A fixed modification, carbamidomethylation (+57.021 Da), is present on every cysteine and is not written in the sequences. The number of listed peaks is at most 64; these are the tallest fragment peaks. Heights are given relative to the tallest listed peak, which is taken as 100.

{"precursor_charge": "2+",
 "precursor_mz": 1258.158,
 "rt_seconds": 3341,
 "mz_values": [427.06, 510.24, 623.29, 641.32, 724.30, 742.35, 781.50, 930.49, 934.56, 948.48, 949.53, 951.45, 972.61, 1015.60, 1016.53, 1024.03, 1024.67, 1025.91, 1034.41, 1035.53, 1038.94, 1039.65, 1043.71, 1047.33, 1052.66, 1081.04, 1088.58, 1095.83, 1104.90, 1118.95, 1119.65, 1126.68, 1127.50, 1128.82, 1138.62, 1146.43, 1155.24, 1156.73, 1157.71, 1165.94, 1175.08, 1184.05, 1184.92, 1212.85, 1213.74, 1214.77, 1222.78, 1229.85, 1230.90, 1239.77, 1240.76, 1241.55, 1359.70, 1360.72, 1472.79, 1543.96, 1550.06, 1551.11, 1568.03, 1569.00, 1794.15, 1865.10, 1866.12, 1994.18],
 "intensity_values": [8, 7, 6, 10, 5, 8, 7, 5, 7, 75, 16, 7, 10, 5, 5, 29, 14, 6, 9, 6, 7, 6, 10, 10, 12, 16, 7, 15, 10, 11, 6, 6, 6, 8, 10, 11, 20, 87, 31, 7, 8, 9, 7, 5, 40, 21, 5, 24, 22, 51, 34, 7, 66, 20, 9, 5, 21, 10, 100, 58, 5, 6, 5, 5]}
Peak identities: y9 = 948.48; y10 = 1047.33; y13 = 1359.70; y14 = 1472.79; y15 = 1543.96; y19++ = 1024.03; y20++ = 1081.04; b8 = 972.61; b9 = 1043.71; b10 = 1156.73; b14 = 1568.03; b16 = 1794.15; b17 = 1865.10; b18 = 1994.18; b20++ = 1104.90; b21++ = 1155.24; y9-H2O = 930.49; b10-H2O = 1138.62; b11-H2O = 1239.77; b14-H2O = 1550.06; b20-H2O++ = 1095.83; a7 = 781.50; a9 = 1015.60; a10 = 1128.82; a11 = 1229.85; y9 iso1 = 949.53; b10 iso1 = 1157.71; b11-H2O iso1 = 1240.76; y13 iso1 = 1360.72; b14-H2O iso1 = 1551.11; b14 iso1 = 1569.00; b17 iso1 = 1866.12
Candidate: ELLIPRSYAITPNVPEAETLTGM
Confidence: 0.99
Mods: none
Chemical formula: C112H183N27O36S
Theoretical neutral mass: 2514.3040 Da
Explained intensity: 72%
Bonds covered: 12 of 22
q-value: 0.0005
From protein: Hydroxymethylpyrimidine/phosphomethylpyrimidine kinase (thiD, O31620)
Residues: 127-149
Taxon: Bacillus subtilis
Residues the ladder does not order: E1-L3, P5-Y8, T11-N13, P15-E16, T19-L20, G22-M23

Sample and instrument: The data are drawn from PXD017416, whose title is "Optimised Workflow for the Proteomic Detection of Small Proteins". In terms of species, the sample is from Bacillus subtilis subsp. subtilis str. 168. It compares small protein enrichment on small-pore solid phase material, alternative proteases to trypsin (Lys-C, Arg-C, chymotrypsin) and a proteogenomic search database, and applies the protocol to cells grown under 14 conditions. Sample conditions: strain: 168 trp+; material: cells (intracellular proteins); extract: Lys-C digest; method: LTQ Orbitrap Elite, CID. Proteins were proteolysed with trypsin. Ion dissociation was performed by CID. Fragment m/z values are accurate only to about 0.5.